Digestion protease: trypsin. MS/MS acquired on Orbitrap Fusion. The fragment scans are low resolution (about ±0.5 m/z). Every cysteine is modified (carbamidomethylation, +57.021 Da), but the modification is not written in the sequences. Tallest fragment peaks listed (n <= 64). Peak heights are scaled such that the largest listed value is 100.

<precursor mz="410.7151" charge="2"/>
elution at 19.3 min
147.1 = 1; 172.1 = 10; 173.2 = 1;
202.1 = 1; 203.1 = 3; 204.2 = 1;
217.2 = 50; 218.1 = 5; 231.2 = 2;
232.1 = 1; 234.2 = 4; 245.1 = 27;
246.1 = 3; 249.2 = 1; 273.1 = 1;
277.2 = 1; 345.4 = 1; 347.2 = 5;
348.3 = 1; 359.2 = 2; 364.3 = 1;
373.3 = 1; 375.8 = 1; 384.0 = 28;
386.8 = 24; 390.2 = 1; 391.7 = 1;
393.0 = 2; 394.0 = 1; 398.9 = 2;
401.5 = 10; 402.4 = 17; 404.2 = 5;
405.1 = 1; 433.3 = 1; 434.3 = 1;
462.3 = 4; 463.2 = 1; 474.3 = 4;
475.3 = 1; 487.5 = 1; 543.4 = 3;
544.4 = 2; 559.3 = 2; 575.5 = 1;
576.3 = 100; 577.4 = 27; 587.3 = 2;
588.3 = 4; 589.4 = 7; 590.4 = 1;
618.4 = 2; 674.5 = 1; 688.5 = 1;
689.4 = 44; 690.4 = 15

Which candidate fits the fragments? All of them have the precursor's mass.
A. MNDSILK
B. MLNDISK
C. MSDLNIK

(B)
Compare the matched b and y ions: 7 for A, 13 for B and 5 for C.

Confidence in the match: almost certain, 99%
Peak labels: 234.2 [y2], 347.2 [y3], 462.3 [y4], 576.3 [y5], 689.4 [y6], 245.1 [b2], 359.2 [b3], 474.3 [b4], 217.2 [a2], 401.5 [p-18^2+], 463.2 [y4 isotope], 475.3 [b4 isotope], 577.4 [y5 isotope], 690.4 [y6 isotope]